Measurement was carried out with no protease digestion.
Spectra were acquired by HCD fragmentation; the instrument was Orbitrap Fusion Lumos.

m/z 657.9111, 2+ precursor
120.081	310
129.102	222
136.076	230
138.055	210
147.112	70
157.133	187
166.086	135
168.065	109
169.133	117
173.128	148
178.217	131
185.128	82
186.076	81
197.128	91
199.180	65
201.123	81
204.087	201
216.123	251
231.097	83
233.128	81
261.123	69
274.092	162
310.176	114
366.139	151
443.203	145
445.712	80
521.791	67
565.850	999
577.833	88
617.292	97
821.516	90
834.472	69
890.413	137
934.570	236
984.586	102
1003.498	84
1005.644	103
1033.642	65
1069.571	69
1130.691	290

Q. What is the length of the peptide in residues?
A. Peptide length = 11 residues.

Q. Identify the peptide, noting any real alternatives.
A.
  ALPVLERLIYK (near certain, 99%)

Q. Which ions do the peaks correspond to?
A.
y1-H2O: 129.102
Y immonium: 136.076
y1: 147.112
a2: 157.133
b2: 185.128
y2: 310.176
y9 2+: 565.850
y7: 934.570
b9: 1005.644
y8: 1033.642
y9: 1130.691

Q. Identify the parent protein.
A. Probable ATP-dependent RNA helicase DDX27 (DDX27, Q96GQ7), residues 242 to 252.

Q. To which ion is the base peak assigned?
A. Identity of m/z 565.850: y9 2+ - the last 9 residues (PVLERLIYK), charge 2+.

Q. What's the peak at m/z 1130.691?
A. The annotation at m/z 1130.691 is y9, which stands for the last 9 residues (PVLERLIYK), charge 1+.